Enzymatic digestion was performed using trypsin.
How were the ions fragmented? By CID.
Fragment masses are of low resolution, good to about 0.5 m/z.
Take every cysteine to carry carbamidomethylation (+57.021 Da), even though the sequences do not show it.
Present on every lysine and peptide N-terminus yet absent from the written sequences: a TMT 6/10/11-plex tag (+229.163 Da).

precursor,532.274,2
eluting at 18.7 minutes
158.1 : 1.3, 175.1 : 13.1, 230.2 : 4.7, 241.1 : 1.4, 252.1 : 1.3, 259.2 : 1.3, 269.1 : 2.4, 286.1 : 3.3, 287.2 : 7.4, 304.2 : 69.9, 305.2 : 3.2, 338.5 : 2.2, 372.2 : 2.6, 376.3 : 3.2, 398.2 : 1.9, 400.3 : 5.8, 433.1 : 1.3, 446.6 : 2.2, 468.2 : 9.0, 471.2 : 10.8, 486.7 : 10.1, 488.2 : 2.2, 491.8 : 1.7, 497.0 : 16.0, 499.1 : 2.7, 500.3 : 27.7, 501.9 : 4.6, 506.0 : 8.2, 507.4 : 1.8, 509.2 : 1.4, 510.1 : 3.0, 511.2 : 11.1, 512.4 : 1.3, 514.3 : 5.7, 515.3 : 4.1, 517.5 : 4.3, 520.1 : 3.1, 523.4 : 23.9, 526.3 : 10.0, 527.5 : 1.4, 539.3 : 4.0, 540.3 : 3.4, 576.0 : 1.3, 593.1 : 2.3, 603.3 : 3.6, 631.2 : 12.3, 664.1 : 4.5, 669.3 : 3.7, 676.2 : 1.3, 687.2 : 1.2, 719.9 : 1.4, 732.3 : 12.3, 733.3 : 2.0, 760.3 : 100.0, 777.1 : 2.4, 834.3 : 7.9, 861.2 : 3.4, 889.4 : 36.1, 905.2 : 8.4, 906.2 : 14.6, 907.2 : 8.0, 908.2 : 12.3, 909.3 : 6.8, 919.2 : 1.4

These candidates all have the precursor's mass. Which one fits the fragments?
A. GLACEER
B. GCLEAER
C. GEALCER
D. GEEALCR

Candidate A: GLACEER. Ion types: b and y; matched: 12 for A, 6 for B, 6 for C and 4 for D.

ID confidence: firm, 99%
Peaks accounted for: y1 175.1, y2 304.2, y3 433.1, y4 593.1, b2 400.3, b3 471.2, b5 760.3, b6 889.4, y2-H2O 286.1, a2 372.2, a4 603.3, precursor-H2O^2 523.4